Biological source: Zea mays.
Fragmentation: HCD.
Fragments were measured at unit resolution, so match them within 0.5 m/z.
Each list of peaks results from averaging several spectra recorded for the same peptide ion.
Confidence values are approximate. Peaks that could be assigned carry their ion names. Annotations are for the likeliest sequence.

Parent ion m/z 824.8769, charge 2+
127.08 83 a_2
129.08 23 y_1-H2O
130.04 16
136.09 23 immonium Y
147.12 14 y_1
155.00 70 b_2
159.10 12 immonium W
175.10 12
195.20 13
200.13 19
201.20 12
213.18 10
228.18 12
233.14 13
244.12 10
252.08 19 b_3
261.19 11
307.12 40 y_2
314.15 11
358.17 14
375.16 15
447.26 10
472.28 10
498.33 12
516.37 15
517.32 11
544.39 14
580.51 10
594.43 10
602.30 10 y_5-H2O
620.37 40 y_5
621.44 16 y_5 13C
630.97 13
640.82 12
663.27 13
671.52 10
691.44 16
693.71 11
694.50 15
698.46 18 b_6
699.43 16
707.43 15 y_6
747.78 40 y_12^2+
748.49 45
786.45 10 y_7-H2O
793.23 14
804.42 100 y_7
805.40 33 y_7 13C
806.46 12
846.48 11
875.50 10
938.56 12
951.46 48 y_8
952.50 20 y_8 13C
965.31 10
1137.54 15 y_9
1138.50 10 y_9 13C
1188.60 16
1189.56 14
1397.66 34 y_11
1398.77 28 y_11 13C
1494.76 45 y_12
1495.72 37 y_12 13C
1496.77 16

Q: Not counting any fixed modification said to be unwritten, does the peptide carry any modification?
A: Yes; carbamidomethylation on C13.

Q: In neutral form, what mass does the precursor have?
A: By the relation M = (m/z − 1.00728) × 2, M is 1647.739 Da.

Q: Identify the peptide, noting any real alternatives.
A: GPPPYWFPSPTDC(cam)K
Posterior probability: 0.99
Also possible: nothing close

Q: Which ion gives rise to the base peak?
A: mz=804.42; ion=y_7; description=the last 7 residues (PSPTDCK), charge 1+

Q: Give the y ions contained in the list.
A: y1, y2, y5, y6, y7, y8, y9, y11 and y12.

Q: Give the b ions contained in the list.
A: b2, b3 and b6.

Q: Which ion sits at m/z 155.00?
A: That peak, m/z 155.00, is b_2: the first 2 residues (GP), charge 1+.